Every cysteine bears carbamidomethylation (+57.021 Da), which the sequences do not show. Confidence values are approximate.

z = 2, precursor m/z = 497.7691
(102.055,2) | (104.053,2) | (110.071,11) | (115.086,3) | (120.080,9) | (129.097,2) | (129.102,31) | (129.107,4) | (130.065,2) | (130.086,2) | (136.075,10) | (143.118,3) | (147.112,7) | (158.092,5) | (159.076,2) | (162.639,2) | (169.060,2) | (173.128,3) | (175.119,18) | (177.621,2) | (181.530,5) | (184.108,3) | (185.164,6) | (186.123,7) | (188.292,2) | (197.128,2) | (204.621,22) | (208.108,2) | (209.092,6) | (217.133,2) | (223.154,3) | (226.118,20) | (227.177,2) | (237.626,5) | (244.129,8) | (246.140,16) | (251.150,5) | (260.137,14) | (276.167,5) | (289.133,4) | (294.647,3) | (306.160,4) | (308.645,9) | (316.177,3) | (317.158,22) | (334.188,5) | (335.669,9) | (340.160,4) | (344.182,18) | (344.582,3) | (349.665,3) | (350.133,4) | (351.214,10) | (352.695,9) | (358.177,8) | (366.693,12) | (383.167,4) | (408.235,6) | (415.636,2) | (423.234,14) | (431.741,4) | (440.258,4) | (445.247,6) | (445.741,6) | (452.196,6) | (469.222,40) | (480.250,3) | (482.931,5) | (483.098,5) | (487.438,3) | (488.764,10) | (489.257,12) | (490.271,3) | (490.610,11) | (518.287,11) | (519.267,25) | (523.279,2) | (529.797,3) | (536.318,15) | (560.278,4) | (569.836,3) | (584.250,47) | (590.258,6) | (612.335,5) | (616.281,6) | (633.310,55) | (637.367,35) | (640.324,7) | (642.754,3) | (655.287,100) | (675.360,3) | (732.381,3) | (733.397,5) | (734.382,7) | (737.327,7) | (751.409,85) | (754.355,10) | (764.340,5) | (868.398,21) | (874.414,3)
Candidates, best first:
#1 DKNTLFTR, probability 99%
Elemental formula: C43H71N13O14
Calculated monoisotopic mass: 993.5243 Da
Intensity explained: 26%
Bonds covered: 7 of 7
Protein's organism: Homo sapiens
Precursor neutral mass: 993.524 Da
Ions assigned:
120.08 immonium F
158.09 y1-NH3
175.12 y1
226.12 b2-H2O
244.13 b2
276.17 y2
340.16 b3-H2O
423.23 y3
431.74 y7-NH3(2+)
440.26 y7(2+)
488.76 precursor-H2O(2+)
489.26 precursor-NH3(2+)
536.32 y4
637.37 y5
733.40 y6-H2O
734.38 y6-NH3
751.41 y6

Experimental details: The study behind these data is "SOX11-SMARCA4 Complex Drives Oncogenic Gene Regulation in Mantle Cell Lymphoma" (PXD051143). Organism: Homo sapiens. Sample details: strain: JVM2; material: nuclear protein extract; genotype: BioID2-SOX11 fusion; treatment: doxycycline 0.1 ug/mL and biotin 50 uM; time: 24 h; extract: streptavidin pull-down of biotinylated proteins. The digesting enzyme was trypsin. Run on Orbitrap Fusion Lumos, fragmented with HCD.